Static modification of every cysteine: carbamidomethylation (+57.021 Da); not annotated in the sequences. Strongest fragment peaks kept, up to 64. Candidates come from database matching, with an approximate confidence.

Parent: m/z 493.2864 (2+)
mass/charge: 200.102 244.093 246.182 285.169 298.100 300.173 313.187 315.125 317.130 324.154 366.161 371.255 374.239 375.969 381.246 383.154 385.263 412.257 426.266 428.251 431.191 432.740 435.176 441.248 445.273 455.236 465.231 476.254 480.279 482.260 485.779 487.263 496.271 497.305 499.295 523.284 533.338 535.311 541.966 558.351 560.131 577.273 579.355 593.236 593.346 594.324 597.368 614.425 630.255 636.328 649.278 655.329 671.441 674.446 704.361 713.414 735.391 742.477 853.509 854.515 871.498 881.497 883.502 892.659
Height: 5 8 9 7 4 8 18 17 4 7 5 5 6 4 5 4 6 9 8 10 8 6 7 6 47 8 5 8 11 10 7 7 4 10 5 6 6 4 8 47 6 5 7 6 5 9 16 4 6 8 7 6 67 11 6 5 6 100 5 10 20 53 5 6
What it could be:
1. NEALIAQVK: 99%
PTMs: none
Theoretical neutral mass: 984.5604 Da
Precursor error: -2.2 ppm
Bond coverage: 6 of 8
Measured neutral mass: 984.558 Da
Marked peaks: 200.102 internal AQ | 244.093 b2 | 246.182 y2 | 298.100 b3-NH3 | 313.187 internal IAQ | 315.125 b3 | 374.239 y3 | 426.266 internal LIAQ | 428.251 y4-NH3 | 445.273 y4 | 523.284 b5-H2O | 558.351 y5 | 594.324 b6-H2O | 671.441 y6 | 742.477 y7 | 853.509 y8-H2O | 854.515 y8-NH3

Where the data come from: Digestion enzyme: trypsin. Spectra were acquired on timsTOF Pro.